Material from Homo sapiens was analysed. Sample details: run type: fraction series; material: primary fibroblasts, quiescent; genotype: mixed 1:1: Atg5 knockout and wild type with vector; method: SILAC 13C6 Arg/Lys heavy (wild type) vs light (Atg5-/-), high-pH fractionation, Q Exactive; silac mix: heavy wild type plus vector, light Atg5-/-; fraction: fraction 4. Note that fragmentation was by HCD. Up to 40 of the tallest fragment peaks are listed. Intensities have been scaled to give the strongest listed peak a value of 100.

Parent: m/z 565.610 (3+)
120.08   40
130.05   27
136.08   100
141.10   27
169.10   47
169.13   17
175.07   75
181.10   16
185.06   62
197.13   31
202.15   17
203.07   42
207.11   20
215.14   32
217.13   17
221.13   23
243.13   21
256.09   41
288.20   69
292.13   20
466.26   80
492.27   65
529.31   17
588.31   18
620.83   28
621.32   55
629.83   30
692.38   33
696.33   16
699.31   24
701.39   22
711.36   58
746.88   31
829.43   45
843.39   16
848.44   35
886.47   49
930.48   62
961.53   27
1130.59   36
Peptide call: DSAYQSITHYRPVSA (confident, 99%)
PTMs: none; Monoisotopic mass: 1693.8060 Da; Protein match: Emerin (EMD, P50402); Protein positions: 158-172; Taxon: Homo sapiens; Observed mass: 1693.808 Da; Residues the ladder does not order: D1-S2, S6-I7, R11-A15
Peak labels: 529.31 -> y5, 692.38 -> y6, 829.43 -> y7, 930.48 -> y8, 1130.59 -> y10, 629.83 -> y11^2+, 711.36 -> y12^2+, 746.88 -> y13^2+, 203.07 -> b2, 620.83 -> y11-H2O^2+, 621.32 -> y11-NH3^2+, 185.06 -> b2-H2O, 256.09 -> b3-H2O, 175.07 -> a2, 169.13 -> internal PV-CO, 197.13 -> internal PV, 215.14 -> internal IT, 292.13 -> internal YQ, 136.08 -> imm. Y